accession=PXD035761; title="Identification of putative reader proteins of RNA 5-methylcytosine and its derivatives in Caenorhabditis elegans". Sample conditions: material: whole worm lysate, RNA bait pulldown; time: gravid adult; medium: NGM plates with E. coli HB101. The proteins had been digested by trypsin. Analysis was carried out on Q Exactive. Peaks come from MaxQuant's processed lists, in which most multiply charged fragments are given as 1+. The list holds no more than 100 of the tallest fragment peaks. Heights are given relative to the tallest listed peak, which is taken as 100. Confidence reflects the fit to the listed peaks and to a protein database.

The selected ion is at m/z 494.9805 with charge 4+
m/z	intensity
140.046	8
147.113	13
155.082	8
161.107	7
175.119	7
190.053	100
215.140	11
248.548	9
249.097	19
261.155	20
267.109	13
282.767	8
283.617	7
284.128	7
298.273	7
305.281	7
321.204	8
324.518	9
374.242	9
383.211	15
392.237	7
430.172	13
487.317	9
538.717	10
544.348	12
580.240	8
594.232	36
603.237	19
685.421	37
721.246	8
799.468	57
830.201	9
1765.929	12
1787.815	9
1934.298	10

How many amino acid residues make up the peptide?
17 residues.

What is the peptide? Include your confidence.
EHYFSMHSGEMPGLLNK
ID confidence: almost certain, 99%

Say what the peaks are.
594.232 = b10-H2O++, 261.155 = y2+, 603.237 = b10++, 249.097 = b2-H2O+, 267.109 = b2+, 147.113 = y1+, 430.172 = b3+, 544.348 = y5+, 538.717 = b9++, 374.242 = y3+, 321.204 = y6++

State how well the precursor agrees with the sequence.
The m/z calculates to 494.9803, so the error is +0.4 ppm.

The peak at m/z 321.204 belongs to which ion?
The identity of the m/z 321.204 peak is y6++: the last 6 residues (PGLLNK), charge 2+.

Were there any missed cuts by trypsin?
The peptide contains none.

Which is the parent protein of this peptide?
Serine/threonine-protein kinase plk-1 (plk-1, P34331), residues 462 to 478.